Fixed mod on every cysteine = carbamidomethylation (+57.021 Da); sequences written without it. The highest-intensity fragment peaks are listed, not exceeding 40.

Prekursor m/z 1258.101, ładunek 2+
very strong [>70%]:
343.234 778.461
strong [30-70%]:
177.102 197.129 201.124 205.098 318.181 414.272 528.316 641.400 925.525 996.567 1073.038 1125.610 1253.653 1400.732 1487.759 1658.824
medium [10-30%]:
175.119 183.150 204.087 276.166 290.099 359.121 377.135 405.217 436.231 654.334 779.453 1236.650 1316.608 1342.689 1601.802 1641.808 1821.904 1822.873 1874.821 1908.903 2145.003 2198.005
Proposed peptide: GFISSDSYGNSFQEAFHINAPVK
Match confidence: 0.99
Mods: none; Chemical formula: C114H163N29O36; Matched intensity: 81%; Organism: Caenorhabditis elegans; Observed mass: 2514.187 Da
Peak identities:
ion	m/z
a(2)	177.10
int(PV)	197.13
int(IS)	201.12
b(2)	205.10
int(SSD)	290.10
b(3)	318.18
y(3)	343.23
b(4)	405.22
y(4)	414.27
int(HINA)	436.23
y(5)	528.32
y(6)	641.40
y(7)	778.46
y(8)	925.53
y(9)	996.57
y(10)	1125.61
y(11)-NH3	1236.65
y(11)	1253.65
y(12)	1400.73
y(13)	1487.76
y(14)	1601.80
y(15)-NH3	1641.81
y(15)	1658.82
y(16)	1821.90
b(17)	1874.82
y(17)	1908.90
y(20)	2198.01

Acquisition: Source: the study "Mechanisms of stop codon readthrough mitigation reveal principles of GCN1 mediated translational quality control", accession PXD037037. Organisms in this study: Caenorhabditis elegans and Homo sapiens. Proteolysis was carried out with trypsin. Instrument and fragmentation method: Q Exactive HF, HCD.